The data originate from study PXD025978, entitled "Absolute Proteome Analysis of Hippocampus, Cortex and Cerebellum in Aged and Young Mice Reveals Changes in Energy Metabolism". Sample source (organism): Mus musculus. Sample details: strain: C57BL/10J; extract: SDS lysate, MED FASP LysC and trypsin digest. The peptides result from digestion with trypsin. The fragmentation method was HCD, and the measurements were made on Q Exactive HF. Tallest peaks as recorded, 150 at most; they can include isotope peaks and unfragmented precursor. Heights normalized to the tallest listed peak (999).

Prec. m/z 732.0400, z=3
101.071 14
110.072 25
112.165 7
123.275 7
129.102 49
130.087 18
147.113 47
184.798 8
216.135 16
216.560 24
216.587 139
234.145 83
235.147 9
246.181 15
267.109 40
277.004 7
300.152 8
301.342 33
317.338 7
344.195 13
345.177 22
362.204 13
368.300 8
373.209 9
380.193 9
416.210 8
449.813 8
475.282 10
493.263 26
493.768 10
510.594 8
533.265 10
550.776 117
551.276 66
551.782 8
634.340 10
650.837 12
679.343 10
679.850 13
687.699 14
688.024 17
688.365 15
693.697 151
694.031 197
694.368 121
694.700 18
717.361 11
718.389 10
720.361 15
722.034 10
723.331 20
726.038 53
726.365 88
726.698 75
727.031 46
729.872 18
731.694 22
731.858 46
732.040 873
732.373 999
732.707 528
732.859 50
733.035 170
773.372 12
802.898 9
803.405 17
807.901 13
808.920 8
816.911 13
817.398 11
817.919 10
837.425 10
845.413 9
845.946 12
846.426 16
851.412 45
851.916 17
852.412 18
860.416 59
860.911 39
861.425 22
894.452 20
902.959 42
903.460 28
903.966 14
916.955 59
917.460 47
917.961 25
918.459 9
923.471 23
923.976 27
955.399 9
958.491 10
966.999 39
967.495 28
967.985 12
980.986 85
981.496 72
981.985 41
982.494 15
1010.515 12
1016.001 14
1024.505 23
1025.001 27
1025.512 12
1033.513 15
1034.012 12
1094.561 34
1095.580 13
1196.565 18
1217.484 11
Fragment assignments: 147.11 = y1 +K | 234.15 = y2 +S | 362.20 = y3 +Q | 475.28 = y4 +L | 837.43 = y8 | 894.45 = y9 +G | 1094.56 = y11 +SL | 693.70 = y20^3+ | 493.26 = b9^2+ | 550.78 = b10^2+ +D | 650.84 = b12^2+ +SL | 679.34 = b13^2+ +G | 729.87 = b14^2+ +T | 816.91 = b16^2+ +SS | 860.42 = b17^2+ +S | 916.96 = b18^2+ +L | 980.99 = b19^2+ +Q | 1024.51 = b20^2+ +S | 129.10 = y1-H2O | 130.09 = y1-NH3 | 216.14 = y2-H2O | 344.20 = y3-H2O | 345.18 = y3-NH3 | 807.90 = b16-H2O^2+ | 851.41 = b17-H2O^2+ | 1016.00 = b20-NH3^2+ | 726.04 = precursor-H2O^3+ | 726.37 = precursor-NH3^3+ | 732.04 = precursor^3+ | 101.07 = imm. Q | 235.15 = y2 isotope | 493.77 = b9^2+ isotope | 551.28 = b10^2+ isotope | 551.78 = b10^2+ 2nd isotope | 679.85 = b13^2+ isotope | 694.03 = y20^3+ isotope | 694.37 = y20^3+ 2nd isotope | 694.70 = y20^3+ 3rd isotope | 726.70 = precursor-NH3^3+ isotope | 727.03 = precursor-NH3^3+ 2nd isotope | 732.37 = precursor^3+ isotope | 732.71 = precursor^3+ 2nd isotope | 733.04 = precursor^3+ 3rd isotope | 851.92 = b17-H2O^2+ isotope | 852.41 = b17-H2O^2+ 2nd isotope | 860.91 = b17^2+ isotope | 917.46 = b18^2+ isotope | 917.96 = b18^2+ 2nd isotope | 918.46 = b18^2+ 3rd isotope | 981.50 = b19^2+ isotope | 1025.00 = b20^2+ isotope
Candidate: DGLRRAQSTDSLGTSSSLQSK
Match probability: 0.99
Alternative assignments: nothing close
PTMs: none | Chemical formula: C87H152N30O36 | Mass error: -0.2 ppm | Backbone bonds with an ion: 11 of 20 | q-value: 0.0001